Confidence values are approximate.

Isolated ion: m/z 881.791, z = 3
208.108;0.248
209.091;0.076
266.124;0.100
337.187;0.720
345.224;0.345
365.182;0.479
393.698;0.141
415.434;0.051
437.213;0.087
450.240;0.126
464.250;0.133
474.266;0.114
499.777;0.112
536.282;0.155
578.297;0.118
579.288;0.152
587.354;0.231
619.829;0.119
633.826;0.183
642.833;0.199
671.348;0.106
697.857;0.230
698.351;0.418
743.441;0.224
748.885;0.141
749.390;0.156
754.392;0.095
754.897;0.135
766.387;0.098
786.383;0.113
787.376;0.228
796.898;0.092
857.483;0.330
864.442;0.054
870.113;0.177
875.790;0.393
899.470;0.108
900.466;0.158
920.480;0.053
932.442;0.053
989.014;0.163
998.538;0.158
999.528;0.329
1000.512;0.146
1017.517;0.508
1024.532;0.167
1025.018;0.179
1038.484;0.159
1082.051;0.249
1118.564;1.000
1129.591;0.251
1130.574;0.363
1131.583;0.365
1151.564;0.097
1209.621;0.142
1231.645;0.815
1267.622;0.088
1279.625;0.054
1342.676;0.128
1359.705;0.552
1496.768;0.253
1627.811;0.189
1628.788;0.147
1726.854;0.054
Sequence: QPGVVDAHLVMHQLTC(+57.02)NGVLEGIR - 0.99
PTMs: carbamidomethylation on C16
Molecular formula: C113H187N35O34S2
Calculated monoisotopic mass: 2642.3421 Da
Bonds covered: 18 of 23
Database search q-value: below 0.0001
Precursor neutral mass: 2642.351 Da
Order not shown by the fragments: Q1-P2, G3-V4, G18-V19, G22-R24
Ions assigned: b2-H2O at 208.108 | b2-NH3 at 209.091 | internal HQ at 266.124 | y3 at 345.224 | b4-NH3 at 365.182 | b8-H2O++ at 393.698 | internal DAHL at 437.213 | b9-H2O++ at 450.240 | b5-NH3 at 464.250 | y4 at 474.266 | b10-H2O++ at 499.777 | b6-H2O at 578.297 | y5 at 587.354 | b12-H2O++ at 633.826 | b12++ at 642.833 | y12-H2O++ at 671.348 | b13-H2O++ at 697.857 | b13-NH3++ at 698.351 | y7 at 743.441 | y13++ at 748.885 | y13++ M+1 at 749.390 | b14-H2O++ at 754.392 | b14-NH3++ at 754.897 | b8-H2O at 786.383 | b8-NH3 at 787.376 | y8 at 857.483 | prec-H2O+++ at 875.790 | b9-H2O at 899.470 | b9-NH3 at 900.466 | y16++ at 920.480 | y17++ at 989.014 | b10-H2O at 998.538 | b10-NH3 at 999.528 | y9 at 1017.517 | y18++ at 1024.532 | y19++ at 1082.051 | y10 at 1118.564 | b11-H2O at 1129.591 | b11-NH3 at 1130.574 | y20++ at 1131.583 | y22++ at 1209.621 | y11 at 1231.645 | b12-NH3 at 1267.622 | y12-NH3 at 1342.676 | y12 at 1359.705 | y13 at 1496.768 | y14 at 1627.811 | y15 at 1726.854

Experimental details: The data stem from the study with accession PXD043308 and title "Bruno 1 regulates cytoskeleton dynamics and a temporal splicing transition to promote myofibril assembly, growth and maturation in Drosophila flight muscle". Sample source (organism): Drosophila melanogaster. Recorded for this sample: material: flight muscle. The sample was digested using trypsin. Mass spectrometer: Q Exactive HF. Fragmentation method: HCD.